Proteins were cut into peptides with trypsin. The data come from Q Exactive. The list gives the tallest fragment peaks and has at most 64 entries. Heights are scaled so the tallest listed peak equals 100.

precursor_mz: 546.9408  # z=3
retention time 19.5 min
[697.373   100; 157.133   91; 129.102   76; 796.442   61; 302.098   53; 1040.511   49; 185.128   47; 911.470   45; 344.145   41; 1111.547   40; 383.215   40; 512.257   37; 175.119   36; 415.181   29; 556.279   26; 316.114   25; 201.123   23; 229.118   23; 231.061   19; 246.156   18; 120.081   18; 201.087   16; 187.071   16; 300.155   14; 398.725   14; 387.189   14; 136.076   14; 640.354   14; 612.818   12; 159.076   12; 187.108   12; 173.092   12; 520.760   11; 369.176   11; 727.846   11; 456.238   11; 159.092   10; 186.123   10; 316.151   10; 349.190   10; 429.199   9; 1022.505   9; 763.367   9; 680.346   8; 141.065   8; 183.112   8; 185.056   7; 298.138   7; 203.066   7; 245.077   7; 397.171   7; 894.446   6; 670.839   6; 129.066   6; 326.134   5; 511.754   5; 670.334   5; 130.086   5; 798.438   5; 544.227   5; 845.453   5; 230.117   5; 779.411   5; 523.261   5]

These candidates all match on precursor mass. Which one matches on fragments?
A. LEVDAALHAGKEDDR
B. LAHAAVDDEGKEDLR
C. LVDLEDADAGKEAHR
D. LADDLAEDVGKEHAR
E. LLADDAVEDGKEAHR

D. b and y ions matched to peaks: 6 for A, 4 for B, 7 for C, 22 for D and 11 for E.

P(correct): 99%
Annotated peaks: a2 (157.133), internal AD-CO (159.076), internal AE-CO (173.092), y1 (175.119), b2 (185.128), internal GK (186.123), internal AD (187.071), internal AE (201.087), internal DL-CO (201.123), internal DD-CO (203.066), internal DL (229.118), internal DD (231.061), internal ED (245.077), y2 (246.156), b3 (300.155), internal ADD (302.098), internal AED (316.114), internal DDL (344.145), y6(2+) (349.190), y3 (383.215), a4 (387.189), b4-H2O (397.171), y7(2+) (398.725), b4 (415.181), internal DLAE (429.199), y8(2+) (456.238), y9-H2O(2+) (511.754), y4 (512.257), y9(2+) (520.760), y10(2+) (556.279), y11(2+) (612.818), y5 (640.354), y12(2+) (670.334), y12(2+) iso1 (670.839), y6-NH3 (680.346), y6 (697.373), y13(2+) (727.846), y14(2+) (763.367), y7-NH3 (779.411), y7 (796.442), y8-NH3 (894.446), y8 (911.470), y9-H2O (1022.505), y9 (1040.511), y10 (1111.547)